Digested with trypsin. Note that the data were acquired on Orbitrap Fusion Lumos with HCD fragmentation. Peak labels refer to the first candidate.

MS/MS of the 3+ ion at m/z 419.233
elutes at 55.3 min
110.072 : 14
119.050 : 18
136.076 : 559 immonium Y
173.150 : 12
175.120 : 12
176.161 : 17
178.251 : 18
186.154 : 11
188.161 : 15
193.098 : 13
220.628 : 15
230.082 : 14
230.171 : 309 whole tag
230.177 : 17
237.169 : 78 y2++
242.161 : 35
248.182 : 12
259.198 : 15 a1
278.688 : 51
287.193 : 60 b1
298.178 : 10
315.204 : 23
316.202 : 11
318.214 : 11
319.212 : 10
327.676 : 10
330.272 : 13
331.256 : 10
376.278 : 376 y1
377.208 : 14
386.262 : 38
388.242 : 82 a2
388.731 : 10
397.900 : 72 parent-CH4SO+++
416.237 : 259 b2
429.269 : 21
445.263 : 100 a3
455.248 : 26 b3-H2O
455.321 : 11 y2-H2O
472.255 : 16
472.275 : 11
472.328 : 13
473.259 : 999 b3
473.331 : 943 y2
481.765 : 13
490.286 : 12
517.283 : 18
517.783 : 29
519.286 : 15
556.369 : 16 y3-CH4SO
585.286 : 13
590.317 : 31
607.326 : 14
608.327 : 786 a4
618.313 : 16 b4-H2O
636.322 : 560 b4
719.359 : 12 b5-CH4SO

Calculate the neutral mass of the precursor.
1254.677 Da [(m/z − 1.00728) × 3].

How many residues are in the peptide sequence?
Residues: 7.

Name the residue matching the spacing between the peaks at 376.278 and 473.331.
A gap of 97.053 fits proline (P), residue mass 97.053.

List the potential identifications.
(tmt)-GEGYM(ox)PK(tmt), probability 0.99

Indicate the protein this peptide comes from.
DNA ligase (ligA, B8FP44), residues 167 to 173.

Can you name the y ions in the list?
y1 and y2.

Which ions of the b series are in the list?
b1, b2, b3 and b4.